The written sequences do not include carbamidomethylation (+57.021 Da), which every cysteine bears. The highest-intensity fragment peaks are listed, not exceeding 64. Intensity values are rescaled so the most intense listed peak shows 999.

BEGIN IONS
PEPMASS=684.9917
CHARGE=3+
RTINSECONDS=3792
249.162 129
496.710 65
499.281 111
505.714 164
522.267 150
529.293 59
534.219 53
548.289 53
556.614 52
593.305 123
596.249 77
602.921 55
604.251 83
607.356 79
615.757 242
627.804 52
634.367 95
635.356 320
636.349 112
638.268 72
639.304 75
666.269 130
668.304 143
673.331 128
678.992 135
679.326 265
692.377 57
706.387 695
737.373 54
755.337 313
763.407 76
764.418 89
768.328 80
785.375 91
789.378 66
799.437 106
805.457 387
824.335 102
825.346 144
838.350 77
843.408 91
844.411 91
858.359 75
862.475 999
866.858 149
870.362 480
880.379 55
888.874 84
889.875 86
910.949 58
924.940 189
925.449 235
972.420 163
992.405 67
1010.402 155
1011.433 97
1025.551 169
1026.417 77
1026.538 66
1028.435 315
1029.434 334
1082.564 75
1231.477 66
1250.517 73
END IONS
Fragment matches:
* 505.714 = y9-18^2+
* 522.267 = b5
* 596.249 = y10^2+
* 607.356 = a6
* 615.757 = y11-18^2+
* 635.356 = b6
* 668.304 = y5
* 678.992 = prec-18^3+
* 679.326 = prec-17^3+
* 706.387 = b7
* 755.337 = y6
* 805.457 = b8
* 843.408 = b17^2+
* 844.411 = y16^2+
* 862.475 = b9
* 870.362 = y7
* 924.940 = b18^2+
* 925.449 = b18^2+ isotope
* 1025.551 = b10
* 1028.435 = y9
* 1029.434 = y9 isotope
* 1082.564 = b11
* 1231.477 = y11-17
Leading candidate: LDHGVLAVGYGTDSGKDYW
Probability: 99%
PTMs: none | Calculated monoisotopic mass: 2051.9589 Da | Precursor mass error: -2.7 ppm | Explained intensity: 63% | Observed mass: 2051.953 Da | Cleavage: one end was not made by the enzyme | Residues the ladder does not order: L1-H3, G4-V5, G15-D17

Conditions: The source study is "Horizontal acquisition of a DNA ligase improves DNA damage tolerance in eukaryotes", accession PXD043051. Organism(s): Adineta vaga. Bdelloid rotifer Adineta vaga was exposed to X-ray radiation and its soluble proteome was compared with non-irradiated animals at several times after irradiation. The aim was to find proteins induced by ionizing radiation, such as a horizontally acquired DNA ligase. Experimental condition: material: whole animal soluble protein extract. Peptides were generated by digestion with trypsin. Spectra were acquired on timsTOF Pro.